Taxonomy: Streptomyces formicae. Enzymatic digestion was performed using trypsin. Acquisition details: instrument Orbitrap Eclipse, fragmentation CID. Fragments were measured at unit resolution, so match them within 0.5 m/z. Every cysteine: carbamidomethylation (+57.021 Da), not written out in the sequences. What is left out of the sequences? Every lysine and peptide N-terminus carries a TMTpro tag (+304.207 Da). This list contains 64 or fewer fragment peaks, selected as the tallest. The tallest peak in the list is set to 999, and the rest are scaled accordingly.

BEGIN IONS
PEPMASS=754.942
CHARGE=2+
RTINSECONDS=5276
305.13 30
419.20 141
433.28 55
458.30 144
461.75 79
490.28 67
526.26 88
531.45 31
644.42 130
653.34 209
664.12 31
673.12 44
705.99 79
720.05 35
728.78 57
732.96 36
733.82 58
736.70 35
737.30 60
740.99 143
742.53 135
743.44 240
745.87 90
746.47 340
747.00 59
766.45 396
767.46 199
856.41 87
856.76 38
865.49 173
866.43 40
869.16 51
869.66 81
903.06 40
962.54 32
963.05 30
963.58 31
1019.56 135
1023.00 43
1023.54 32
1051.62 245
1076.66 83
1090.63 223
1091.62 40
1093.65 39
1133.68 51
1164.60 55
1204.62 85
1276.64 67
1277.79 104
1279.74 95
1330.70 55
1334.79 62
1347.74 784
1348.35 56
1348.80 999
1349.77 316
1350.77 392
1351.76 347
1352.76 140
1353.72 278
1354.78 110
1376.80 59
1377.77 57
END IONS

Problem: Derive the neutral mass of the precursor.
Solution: Mass (neutral) 1507.869 Da, computed as (m/z − 1.00728) × 2.

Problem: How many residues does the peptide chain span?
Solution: A total of 11 residues.

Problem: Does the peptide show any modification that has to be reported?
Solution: Negative.

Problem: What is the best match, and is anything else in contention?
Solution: NAYIVGELLGR
Confidence: 99%

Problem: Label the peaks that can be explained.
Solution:
| m/z | ion |
|---|---|
| 419.20 | b1 |
| 458.30 | y4 |
| 490.28 | b2 |
| 644.42 | y6 |
| 653.34 | b3 |
| 743.44 | y7 |
| 745.87 | parent-H2O 2+ |
| 766.45 | b4 |
| 767.46 | b4 13C |
| 856.41 | y8 |
| 865.49 | b5 |
| 866.43 | b5 13C |
| 1019.56 | y9 |
| 1023.54 | a7 |
| 1051.62 | b7 |
| 1090.63 | y10 |
| 1091.62 | y10 13C |
| 1164.60 | b8 |
| 1277.79 | b9 |
| 1334.79 | b10 |

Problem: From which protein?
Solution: L-lysine N6-monooxygenase MbtG (KY5_2922, A0A291Q817), residues 399 to 409.

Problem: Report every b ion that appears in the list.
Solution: b1, b2, b3, b4, b5, b7, b8, b9 and b10.

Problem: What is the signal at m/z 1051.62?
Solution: m/z 1051.62 represents b7, namely the first 7 residues (NAYIVGE), charge 1+.

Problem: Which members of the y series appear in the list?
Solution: y4, y6, y7, y8, y9 and y10.